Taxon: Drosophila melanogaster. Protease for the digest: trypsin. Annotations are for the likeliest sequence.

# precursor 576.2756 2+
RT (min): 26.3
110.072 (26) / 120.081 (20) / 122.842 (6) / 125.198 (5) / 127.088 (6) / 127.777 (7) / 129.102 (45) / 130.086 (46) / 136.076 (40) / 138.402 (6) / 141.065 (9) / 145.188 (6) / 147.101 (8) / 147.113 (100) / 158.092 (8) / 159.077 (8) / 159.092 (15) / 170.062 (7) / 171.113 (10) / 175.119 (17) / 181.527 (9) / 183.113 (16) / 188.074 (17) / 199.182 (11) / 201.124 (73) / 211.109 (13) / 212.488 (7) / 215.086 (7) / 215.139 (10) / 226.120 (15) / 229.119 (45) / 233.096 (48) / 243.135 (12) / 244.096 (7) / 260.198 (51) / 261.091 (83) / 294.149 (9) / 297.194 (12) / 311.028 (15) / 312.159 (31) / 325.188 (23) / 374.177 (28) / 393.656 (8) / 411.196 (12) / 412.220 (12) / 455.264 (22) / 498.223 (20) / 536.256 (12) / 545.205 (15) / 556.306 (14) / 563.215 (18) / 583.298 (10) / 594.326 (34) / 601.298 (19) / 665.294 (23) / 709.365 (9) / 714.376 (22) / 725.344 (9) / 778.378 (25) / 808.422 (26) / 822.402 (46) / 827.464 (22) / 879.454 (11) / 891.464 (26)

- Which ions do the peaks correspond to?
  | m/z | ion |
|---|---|
| 129.10 | y1-18 |
| 130.09 | y1-17 |
| 147.11 | y1 |
| 233.10 | a2 |
| 261.09 | b2 |
| 294.15 | y2 |
| 374.18 | b3 |
| 536.26 | y4 |
| 601.30 | y5-64 |
| 665.29 | y5 |
| 714.38 | y6-64 |
| 778.38 | y6 |
| 827.46 | y7-64 |
| 891.46 | y7 |

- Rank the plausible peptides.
  MELLENQM[Oxidation]K (confidence 99%)

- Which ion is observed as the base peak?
  The identity of the m/z 147.113 peak is y1: the last residue (K), charge 1+.

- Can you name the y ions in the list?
  y1, y2, y4, y5, y6 and y7.

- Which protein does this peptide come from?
  ATP-binding cassette sub-family F member 2 (Dmel\CG9281, Q9VXR5), residues 308 to 316; it is shared, with other genes numbering 1.

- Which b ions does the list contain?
  b2 and b3.